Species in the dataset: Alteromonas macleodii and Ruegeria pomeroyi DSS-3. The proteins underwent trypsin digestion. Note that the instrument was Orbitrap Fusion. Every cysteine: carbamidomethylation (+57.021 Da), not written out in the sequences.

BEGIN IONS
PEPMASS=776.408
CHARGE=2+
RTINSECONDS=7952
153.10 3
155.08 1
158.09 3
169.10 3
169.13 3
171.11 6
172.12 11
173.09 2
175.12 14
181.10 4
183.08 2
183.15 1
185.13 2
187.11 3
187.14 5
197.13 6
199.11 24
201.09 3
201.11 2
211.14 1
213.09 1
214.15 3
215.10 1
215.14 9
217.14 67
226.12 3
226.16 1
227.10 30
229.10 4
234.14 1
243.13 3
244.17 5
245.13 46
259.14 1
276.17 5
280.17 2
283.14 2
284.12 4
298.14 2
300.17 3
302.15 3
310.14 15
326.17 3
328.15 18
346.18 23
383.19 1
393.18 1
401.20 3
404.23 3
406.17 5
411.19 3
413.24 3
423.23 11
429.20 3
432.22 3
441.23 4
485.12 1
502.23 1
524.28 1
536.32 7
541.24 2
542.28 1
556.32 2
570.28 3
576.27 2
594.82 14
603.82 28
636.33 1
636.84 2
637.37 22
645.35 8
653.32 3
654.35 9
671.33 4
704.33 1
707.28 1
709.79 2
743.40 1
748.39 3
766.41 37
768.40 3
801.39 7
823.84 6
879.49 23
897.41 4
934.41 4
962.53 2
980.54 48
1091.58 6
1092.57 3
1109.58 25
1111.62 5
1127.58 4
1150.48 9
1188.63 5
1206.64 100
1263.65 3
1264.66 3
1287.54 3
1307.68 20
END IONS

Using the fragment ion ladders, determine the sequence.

A precursor at m/z 776.408 with charge 2+ means a neutral mass of 1550.801 Da.

y series, C-terminal end first, starting from the mass of water plus a proton (19.018):
y1 175.12: +156.10 = R
y2 276.17: +101.05 = T
y3 423.23: +147.06 = F
y4 536.32: +113.09 = L/I
y5 637.37: +101.05 = T
y6 766.41: +129.04 = E
y7 879.49: +113.08 = L/I
y8 980.54: +101.05 = T
y9 1109.58: +129.04 = E
y10 1206.64: +97.06 = P
y11 1307.68: +101.04 = T
How far from the last y ion to MH+? 244.13 = a gap that fits F + P, or L/I + M (order open)

b series, N-terminal residue first, counted from a proton (1.007):
b2 245.13: +244.12 = a gap that fits F + P, or L/I + M (order open)
b3 346.18: +101.05 = T

Together the steps give [244.12]TPETLETLFTR, with each open stretch written as its mass. Leu and Ile weigh the same, so both are written L.

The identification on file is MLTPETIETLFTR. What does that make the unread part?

244.12 Da is ML, whose residues add up to 244.125.
Its calculated mass is 1550.801 Da, and the precursor gives 1550.801.

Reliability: 0.99
Assignments: 1206.64 [y10] | 217.14 [a2] | 980.54 [y8] | 245.13 [b2] | 766.41 [y6] | 227.10 [internal PE] | 603.82 [y10^2+] | 1109.58 [y9] | 199.11 [internal TP] | 879.49 [y7] | 346.18 [b3] | 637.37 [y5] | 1307.68 [y11] | 328.15 [internal TPE] | 310.14 [internal TPE-18] | 594.82 [y10-18^2+] | 175.12 [y1] | 423.23 [y3] | 215.14 [internal LT] | 654.35 [y11^2+] | 645.35 [y11-18^2+] | 536.32 [y4] | 171.11 [internal TP-28] | 197.13 [internal LT-18] | 276.17 [y2] | 1188.63 [y10-18] | 187.14 [internal LT-28] | 181.10 [internal TP-18] | 671.33 [internal PETIET] | 441.23 [internal LTPE] | 429.20 [internal TPET] | 748.39 [y6-18] | 1092.57 [y9-17] | 768.40 [b7-18] | 158.09 [y1-17] | 570.28 [internal PETIE] | 243.13 [internal IE] | 962.53 [y8-18] | 259.14 [y2-17]